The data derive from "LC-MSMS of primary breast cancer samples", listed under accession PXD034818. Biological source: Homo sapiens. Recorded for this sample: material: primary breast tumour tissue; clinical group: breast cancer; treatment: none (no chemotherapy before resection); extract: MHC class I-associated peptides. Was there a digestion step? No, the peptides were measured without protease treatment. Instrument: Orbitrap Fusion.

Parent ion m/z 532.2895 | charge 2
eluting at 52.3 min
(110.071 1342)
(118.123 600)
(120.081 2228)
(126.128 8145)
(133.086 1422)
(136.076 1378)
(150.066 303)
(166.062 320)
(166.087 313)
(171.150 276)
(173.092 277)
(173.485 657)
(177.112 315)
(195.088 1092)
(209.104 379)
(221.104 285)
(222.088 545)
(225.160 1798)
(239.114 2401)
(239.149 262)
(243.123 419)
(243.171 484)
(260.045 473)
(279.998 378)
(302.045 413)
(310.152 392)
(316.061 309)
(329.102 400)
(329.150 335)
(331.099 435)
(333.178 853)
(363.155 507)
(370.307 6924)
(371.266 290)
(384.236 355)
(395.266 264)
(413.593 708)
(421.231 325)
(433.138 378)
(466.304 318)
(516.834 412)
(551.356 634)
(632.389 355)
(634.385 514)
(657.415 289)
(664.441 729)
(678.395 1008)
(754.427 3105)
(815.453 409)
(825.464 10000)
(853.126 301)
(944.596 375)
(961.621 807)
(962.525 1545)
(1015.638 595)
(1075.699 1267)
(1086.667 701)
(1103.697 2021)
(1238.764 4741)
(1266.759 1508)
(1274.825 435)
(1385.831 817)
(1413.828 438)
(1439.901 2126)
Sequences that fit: {"THAGVRLYF": 0.99}
PTMs: none
Chemical formula: C50H74N14O12
Calculated mass: 1062.5611 Da
Precursor mass error: +3.2 ppm
Intensity explained: 32%
Backbone bonds with an ion: 5 of 8
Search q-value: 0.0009
Stretches of unproven order: G4-L7
Identified fragments:
- y1, 166.087
- y2, 329.150
- y6, 754.427
- y7, 825.464
- y8, 962.525
- b2, 239.114
- b3, 310.152
- b2-H2O, 221.104
- internal-AGVR, 384.236
- imm H, 110.071
- imm F, 120.081
- imm Y, 136.076